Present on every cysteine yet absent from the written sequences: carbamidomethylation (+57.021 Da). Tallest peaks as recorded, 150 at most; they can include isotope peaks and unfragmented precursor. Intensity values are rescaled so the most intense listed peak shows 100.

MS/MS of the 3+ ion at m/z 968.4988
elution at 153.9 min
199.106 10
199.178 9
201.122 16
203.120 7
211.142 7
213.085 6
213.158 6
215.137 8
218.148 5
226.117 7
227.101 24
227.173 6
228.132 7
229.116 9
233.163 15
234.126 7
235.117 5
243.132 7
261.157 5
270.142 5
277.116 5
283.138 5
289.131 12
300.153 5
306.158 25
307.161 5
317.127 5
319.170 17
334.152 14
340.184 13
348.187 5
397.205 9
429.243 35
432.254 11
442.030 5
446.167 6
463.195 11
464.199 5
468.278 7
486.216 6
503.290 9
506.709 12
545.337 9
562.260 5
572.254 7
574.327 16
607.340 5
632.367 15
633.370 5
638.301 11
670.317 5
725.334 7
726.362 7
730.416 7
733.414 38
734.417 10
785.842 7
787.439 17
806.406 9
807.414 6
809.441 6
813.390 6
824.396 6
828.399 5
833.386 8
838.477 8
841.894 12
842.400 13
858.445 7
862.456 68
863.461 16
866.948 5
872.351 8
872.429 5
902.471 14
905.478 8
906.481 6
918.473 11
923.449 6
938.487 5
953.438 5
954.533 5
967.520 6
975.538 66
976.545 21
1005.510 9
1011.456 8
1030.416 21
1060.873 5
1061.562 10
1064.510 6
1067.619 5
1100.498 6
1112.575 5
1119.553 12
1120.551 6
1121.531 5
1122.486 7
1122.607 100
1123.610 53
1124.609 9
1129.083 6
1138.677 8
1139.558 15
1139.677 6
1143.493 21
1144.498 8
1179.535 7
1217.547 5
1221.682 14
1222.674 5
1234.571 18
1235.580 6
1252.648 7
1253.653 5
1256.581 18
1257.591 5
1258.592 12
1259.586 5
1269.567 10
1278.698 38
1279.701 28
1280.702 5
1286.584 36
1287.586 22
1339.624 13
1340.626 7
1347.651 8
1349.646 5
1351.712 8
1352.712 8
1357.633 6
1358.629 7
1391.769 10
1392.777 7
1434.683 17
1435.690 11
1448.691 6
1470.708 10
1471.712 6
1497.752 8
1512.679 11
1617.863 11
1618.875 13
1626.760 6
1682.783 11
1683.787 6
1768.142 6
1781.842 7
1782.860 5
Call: WFEVSPHQAGFPELGVFIETSLLGSR (99%)
Calculated mass: 2902.4654 Da
Precursor mass error: +3.2 ppm
Explained intensity: 58%
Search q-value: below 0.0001
Taxon: Sparus aurata
Peaks accounted for:
m/z 199.106: internal PE-CO
m/z 199.178: internal LL-CO
m/z 201.122: internal SL
m/z 215.137: internal EL-CO
m/z 227.101: internal PE
m/z 227.173: internal LL
m/z 229.116: internal EV
m/z 233.163: internal FI-CO
m/z 235.117: internal PH
m/z 243.132: internal EL
m/z 261.157: internal FI
m/z 277.116: internal FE
m/z 300.153: internal ELG
m/z 306.158: a2+
m/z 307.161: a2+ M+1
m/z 319.170: y3+
m/z 334.152: b2+
m/z 340.184: internal PEL
m/z 397.205: internal PELG
m/z 432.254: y4+
m/z 463.195: b3+
m/z 464.199: b3+ M+1
m/z 545.337: y5+
m/z 562.260: b4+
m/z 632.367: y6+
m/z 633.370: y6+ M+1
m/z 638.301: internal PHQAGF
m/z 733.414: y7+
m/z 734.417: y7+ M+1
m/z 809.441: y15++
m/z 813.390: b14++
m/z 833.386: b15-NH3++
m/z 841.894: b15++
m/z 842.400: b15++ M+1
m/z 862.456: y8+
m/z 863.461: y8+ M+1
m/z 902.471: y17-H2O++
m/z 938.487: y18-NH3++
m/z 975.538: y9+
m/z 976.545: y9+ M+1
m/z 1011.456: b8+
m/z 1122.486: b10-NH3+
m/z 1122.607: y10+
m/z 1123.610: y10+ M+1
m/z 1124.609: y10+ M+2
m/z 1221.682: y11+
m/z 1258.592: a11+
m/z 1259.586: a11+ M+1
m/z 1269.567: b11-NH3+
m/z 1278.698: y12+
m/z 1279.701: y12+ M+1
m/z 1280.702: y12+ M+2
m/z 1286.584: b11+
m/z 1287.586: b11+ M+1
m/z 1391.769: y13+
m/z 1392.777: y13+ M+1
m/z 1512.679: b13+
m/z 1617.863: y15+
m/z 1618.875: y15+ M+1
m/z 1682.783: b15+
m/z 1683.787: b15+ M+1
m/z 1781.842: b16+
m/z 1782.860: b16+ M+1

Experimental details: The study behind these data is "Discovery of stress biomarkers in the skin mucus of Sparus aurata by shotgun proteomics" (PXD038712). Sampled organism(s): Sparus aurata. Digestion enzyme: trypsin. These spectra were measured on Q Exactive.